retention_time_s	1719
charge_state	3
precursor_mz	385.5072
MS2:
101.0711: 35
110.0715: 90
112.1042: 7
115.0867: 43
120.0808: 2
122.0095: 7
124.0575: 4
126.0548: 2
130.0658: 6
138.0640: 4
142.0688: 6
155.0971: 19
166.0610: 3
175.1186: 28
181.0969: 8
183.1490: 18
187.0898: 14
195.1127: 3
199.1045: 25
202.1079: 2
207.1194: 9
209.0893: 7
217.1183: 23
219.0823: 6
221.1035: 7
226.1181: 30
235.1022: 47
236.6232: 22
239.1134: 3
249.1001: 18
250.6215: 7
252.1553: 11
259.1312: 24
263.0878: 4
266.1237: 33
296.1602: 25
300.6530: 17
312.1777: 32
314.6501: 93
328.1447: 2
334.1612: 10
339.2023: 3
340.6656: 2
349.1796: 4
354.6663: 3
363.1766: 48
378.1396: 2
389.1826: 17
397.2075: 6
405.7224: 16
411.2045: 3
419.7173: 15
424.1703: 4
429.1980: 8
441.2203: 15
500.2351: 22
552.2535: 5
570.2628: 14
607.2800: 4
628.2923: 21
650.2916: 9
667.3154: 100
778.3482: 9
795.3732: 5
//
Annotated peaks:
y1	175.1186
y2	312.1777
y3	441.2203
y4	570.2628
y5	667.3154
y5++	334.1612
y6	795.3732
b2	263.0878
y4-H2O	552.2535
y5-NH3	650.2916
y6-NH3	778.3482
y6-H2O++	389.1826
immonium Q	101.0711
immonium H	110.0715
Candidates, best first:
1) IC(mmts)PQPEEHR (confidence 99%)
Molecular formula: C47H75N15O15S2
Calculated mass: 1153.5008 Da
Error: -0.9 ppm
Protein match: Alpha-2-macroglobulin (A2M, Q7SIH1)
Observed mass: 1153.500 Da
Order not shown by the fragments: I1-C2

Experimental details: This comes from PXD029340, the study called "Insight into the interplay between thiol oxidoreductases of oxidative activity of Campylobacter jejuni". The sample analysed here came from Campylobacter jejuni subsp. jejuni 81116. Proteolysis was carried out with trypsin. Source instrument: Q Exactive.